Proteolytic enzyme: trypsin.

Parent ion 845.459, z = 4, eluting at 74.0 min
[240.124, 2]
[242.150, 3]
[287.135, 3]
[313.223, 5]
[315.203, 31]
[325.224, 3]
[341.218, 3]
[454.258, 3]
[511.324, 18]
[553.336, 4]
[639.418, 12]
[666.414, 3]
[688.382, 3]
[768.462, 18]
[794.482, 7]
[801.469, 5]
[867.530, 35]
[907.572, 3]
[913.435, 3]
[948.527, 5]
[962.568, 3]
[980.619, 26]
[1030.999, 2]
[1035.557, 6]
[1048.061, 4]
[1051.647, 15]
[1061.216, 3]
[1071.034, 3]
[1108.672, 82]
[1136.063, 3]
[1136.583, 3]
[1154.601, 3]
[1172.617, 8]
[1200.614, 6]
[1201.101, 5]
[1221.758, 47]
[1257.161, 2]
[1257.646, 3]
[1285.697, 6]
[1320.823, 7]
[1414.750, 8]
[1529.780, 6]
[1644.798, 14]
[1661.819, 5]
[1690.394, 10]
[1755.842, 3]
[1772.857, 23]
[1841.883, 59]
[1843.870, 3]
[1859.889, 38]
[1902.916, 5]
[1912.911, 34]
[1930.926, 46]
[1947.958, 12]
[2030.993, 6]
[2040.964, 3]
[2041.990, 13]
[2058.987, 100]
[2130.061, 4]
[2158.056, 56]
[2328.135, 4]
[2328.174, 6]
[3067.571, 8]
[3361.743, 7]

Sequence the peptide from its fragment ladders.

The neutral mass is 3377.807 Da for the 4+ precursor at m/z 845.459.

Reading the y ions from the C-terminus, with water plus a proton (19.018) as the start:
y ion 315.203: +296.185 = a gap that this step does not resolve
y ion 511.324: +196.121 = a gap that may be P + V (this step gives no order)
y ion 639.418: +128.094 = K
y ion 768.462: +129.044 = E
y ion 867.530: +99.068 = V
y ion 980.619: +113.089 = L/I
y ion 1051.647: +71.028 = A
y ion 1108.672: +57.025 = G
y ion 1221.758: +113.086 = L/I
y ion 1320.823: +99.065 = V
Mass difference, last y ion to MH+: 2057.99 = a gap that this step does not resolve

In the b series, reading runs from the N-terminus and begins at a proton (1.007):
b ion 313.223: +312.216 = a mass that would fit R + R
b ion 688.382: +375.159 = a gap that this step does not resolve
b ion 801.469: +113.087 = L/I
b ion 948.527: +147.058 = F
b ion 1035.557: +87.030 = S
b ion 1172.617: +137.060 = H
b ion 1285.697: +113.080 = L/I
b ion 1414.750: +129.053 = E
b ion 1529.780: +115.030 = D
b ion 1644.798: +115.018 = D
b ion 1772.857: +128.059 = Q
b ion 1859.889: +87.032 = S
b ion 1930.926: +71.037 = A
b ion 2058.987: +128.061 = Q
b ion 2158.056: +99.069 = V
b ion 2328.174: +170.118 = a gap that may be A + V, or G + L/I (this step gives no order)

These steps get as far as {312.216}{375.159}LFSHLEDDQSAQVLGALVEK{196.121}{296.185}, leaving the gaps open. Mass does not tell L from I, so L stands for either.

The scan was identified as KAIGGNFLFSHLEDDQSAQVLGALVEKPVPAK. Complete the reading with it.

Gap 312.216 -> KAI (312.216)
Gap 375.159 -> GGNF (375.154)
Gap 196.121 -> PV (196.121)
Gap 296.185 -> PAK (296.185)
The whole peptide comes to 3377.798 Da, against 3377.807 measured.

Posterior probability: 99%
Fragment matches: 242.15 -> int(AIG), 287.14 -> int(QSA), 313.22 -> b3, 315.20 -> y3, 325.22 -> int(KPV), 341.22 -> int(QVL), 511.32 -> y5, 639.42 -> y6, 688.38 -> b7, 768.46 -> y7, 801.47 -> b8, 867.53 -> y8, 948.53 -> b9, 980.62 -> y9, 1035.56 -> b10, 1051.65 -> y10, 1108.67 -> y11, 1136.06 -> b21++, 1154.60 -> b11-H2O, 1172.62 -> b11, 1221.76 -> y12, 1285.70 -> b12, 1320.82 -> y13, 1414.75 -> b13, 1529.78 -> b14, 1644.80 -> b15, 1755.84 -> b16-NH3, 1772.86 -> b16, 1841.88 -> b17-H2O, 1859.89 -> b17, 1912.91 -> b18-H2O, 1930.93 -> b18, 2030.99 -> a19, 2040.96 -> b19-H2O, 2058.99 -> b19, 2130.06 -> a20, 2158.06 -> b20, 2328.17 -> b22